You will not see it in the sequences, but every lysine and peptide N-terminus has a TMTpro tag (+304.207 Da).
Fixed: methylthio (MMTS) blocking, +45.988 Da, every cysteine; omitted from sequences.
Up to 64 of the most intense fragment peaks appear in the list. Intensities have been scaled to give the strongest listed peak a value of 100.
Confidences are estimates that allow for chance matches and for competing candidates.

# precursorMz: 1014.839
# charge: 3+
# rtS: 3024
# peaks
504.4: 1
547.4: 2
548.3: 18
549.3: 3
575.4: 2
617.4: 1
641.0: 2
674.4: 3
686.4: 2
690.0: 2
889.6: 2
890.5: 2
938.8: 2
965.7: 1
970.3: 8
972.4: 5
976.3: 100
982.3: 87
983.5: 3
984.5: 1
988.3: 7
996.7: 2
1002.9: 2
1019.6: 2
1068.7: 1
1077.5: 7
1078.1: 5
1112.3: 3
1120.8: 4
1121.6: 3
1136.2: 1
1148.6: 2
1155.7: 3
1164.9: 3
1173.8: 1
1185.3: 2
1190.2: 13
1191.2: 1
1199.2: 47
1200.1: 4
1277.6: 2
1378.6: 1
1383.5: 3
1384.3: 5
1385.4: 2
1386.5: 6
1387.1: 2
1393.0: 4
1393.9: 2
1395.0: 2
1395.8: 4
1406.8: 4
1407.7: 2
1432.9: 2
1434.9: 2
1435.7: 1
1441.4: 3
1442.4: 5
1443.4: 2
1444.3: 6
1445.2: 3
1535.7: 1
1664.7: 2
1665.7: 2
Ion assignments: 548.3 y2, 889.6 y5, 690.0 y7²⁺, 674.4 b4, 1406.8 b10, 1664.7 b12, 1164.9 b16²⁺, 617.4 y3-H3PO4, 1155.7 b16-H2O²⁺, 1199.2 b17-H3PO4²⁺, 982.3 prec-H3PO4³⁺, 549.3 y2 13C, 1407.7 b10 13C, 1665.7 b12 13C
What it could be:
  AQAVSEEEEEEEGKSSS(ph)PK	80%
  AQAVSEEEEEEEGKS(ph)SSPK	10%
  AQAVSEEEEEEEGKSS(ph)SPK	5%
These differ only in where the modification sits.
Protein: ATP-dependent RNA helicase DDX24 (DDX24, Q9GZR7)
Protein positions: 78-96
Organism: Homo sapiens
Precursor neutral mass: 3041.495 Da

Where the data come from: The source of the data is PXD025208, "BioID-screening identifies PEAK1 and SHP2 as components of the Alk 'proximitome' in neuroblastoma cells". This one is from Homo sapiens. Sample details: strain: neuroblastoma cell line expressing inducible ALK-BirA*; material: cells; extract: streptavidin pull-down of biotinylated proteins. Protease: trypsin. The peptide ions were fragmented by CID; the mass spectrometer was Orbitrap Fusion Lumos. Fragments were measured at unit resolution, so match them within 0.5 m/z.